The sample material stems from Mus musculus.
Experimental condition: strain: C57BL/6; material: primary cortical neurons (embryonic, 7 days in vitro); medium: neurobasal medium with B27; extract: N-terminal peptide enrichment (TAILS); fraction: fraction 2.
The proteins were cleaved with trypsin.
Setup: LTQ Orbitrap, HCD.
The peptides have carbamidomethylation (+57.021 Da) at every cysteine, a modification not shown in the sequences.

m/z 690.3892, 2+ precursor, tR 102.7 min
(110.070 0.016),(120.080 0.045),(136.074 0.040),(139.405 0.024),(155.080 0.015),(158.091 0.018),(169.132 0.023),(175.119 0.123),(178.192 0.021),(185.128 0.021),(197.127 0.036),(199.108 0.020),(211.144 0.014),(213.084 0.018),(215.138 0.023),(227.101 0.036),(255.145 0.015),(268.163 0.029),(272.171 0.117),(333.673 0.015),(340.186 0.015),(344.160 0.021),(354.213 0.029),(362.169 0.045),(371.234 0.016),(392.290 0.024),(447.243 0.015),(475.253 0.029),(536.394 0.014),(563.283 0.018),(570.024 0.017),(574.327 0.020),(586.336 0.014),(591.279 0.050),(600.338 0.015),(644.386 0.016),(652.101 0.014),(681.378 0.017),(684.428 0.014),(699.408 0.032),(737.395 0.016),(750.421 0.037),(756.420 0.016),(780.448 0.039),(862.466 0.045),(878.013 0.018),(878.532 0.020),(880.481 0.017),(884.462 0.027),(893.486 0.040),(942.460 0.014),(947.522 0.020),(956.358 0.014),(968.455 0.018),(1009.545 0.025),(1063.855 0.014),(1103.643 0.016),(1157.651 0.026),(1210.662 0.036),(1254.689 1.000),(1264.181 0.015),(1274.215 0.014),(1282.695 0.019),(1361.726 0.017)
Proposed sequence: [+28.0313]-PPYTIVYFPVR
Match confidence: very likely
Elemental formula: C70H102N14O15
Mass error: -0.8 ppm
Matched intensity: 63%
Bond coverage: 7 of 10
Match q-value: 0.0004
Interpreted peaks:
- 175.119: y1
- 371.234: y3
- 681.378: y5
- 780.448: y6
- 1157.651: y9
- 1254.689: y10
- 600.338: b5
- 699.408: b6
- 862.466: b7
- 1009.545: b8
- 158.091: y1-NH3
- 354.213: y3-NH3
- 169.132: PV-CO internal
- 197.127: PV internal
- 215.138: TI internal
- 344.160: PYT-H2O internal
- 362.169: PYT internal
- 475.253: PYTI internal
- 574.327: PYTIV internal
- 120.080: immonium F
- 136.074: immonium Y